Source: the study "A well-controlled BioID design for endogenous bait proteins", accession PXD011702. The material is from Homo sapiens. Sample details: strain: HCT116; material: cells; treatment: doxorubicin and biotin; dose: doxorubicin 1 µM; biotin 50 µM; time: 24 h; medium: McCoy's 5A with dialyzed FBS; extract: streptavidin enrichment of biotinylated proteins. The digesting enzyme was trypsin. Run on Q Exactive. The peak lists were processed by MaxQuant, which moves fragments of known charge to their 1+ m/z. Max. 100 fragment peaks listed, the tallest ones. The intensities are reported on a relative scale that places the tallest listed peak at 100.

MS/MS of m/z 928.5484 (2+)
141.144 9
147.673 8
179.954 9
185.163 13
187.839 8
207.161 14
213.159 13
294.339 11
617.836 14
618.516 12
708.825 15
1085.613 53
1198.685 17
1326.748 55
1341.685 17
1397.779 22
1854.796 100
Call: VLVFAGALLELAEELLR (fairly high, 90%)
Chemical formula: C87H146N20O24
Precursor mass error: +0.2 ppm
Matched intensity: 44%
From protein: T-complex protein 1 subunit theta (CCT8, P50990)
Location: 104-120
Measured neutral mass: 1855.082 Da
Cleavage: one end was not made by the enzyme
Residues whose order the peaks leave open: V1-L2, V3-F4, A5-A7, L9-E13, E14-R17
Interpreted peaks:
| m/z | ion |
|---|---|
| 1085.613 | y9 |
| 1198.685 | y10 |
| 1397.779 | y13 |
| 213.159 | b2 |
| 1326.748 | b13 |
| 185.163 | a2 |